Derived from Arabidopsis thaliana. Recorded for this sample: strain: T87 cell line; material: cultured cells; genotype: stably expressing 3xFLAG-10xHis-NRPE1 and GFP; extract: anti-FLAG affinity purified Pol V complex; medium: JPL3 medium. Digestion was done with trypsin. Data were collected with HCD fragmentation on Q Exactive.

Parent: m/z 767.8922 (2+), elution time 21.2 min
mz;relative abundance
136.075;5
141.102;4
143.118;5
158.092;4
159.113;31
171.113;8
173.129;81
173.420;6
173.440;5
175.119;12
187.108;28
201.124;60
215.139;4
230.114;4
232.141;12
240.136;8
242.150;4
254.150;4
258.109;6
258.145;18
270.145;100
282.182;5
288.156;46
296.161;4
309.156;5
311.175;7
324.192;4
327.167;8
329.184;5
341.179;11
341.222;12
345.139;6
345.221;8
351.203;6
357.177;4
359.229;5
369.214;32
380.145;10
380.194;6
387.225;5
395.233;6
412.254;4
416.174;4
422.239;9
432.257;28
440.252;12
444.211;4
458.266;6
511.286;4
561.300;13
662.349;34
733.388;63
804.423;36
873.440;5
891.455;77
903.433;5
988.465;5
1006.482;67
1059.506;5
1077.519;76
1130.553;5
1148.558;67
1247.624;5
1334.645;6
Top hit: SLSVAADSAATESLGR
P(correct): 0.99
Matched intensity: 87%; Bond coverage: 13 of 15; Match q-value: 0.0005; Protein: Adenylosuccinate synthetase, chloroplastic (PURA, Q96529); Precursor neutral mass: 1533.770 Da; Termini: one end was not made by the enzyme; Residues whose order the peaks leave open: S1-L2, S13-L14
Interpreted peaks: int(VA-CO) 143.12, y1-NH3 158.09, int(SV-CO) 159.11, int(VA) 171.11, a2 173.13, y1 175.12, int(SV) 187.11, b2 201.12, int(SAA) 230.11, y2 232.14, int(SVA-H2O) 240.14, int(VAA) 242.15, int(AAD) 258.11, int(SVA) 258.15, b3-H2O 270.15, b3 288.16, int(SVAA) 329.18, int(AADS) 345.14, int(VAAD) 357.18, a4 359.23, b4-H2O 369.21, b4 387.23, y4 432.26, b5-H2O 440.25, b5 458.27, b6-H2O 511.29, y5 561.30, y6 662.35, y7 733.39, y8 804.42, b10 873.44, y9 891.46, y10-H2O 988.47, y10 1006.48, y11-H2O 1059.51, y11 1077.52, y12-H2O 1130.55, y12 1148.56, y13 1247.62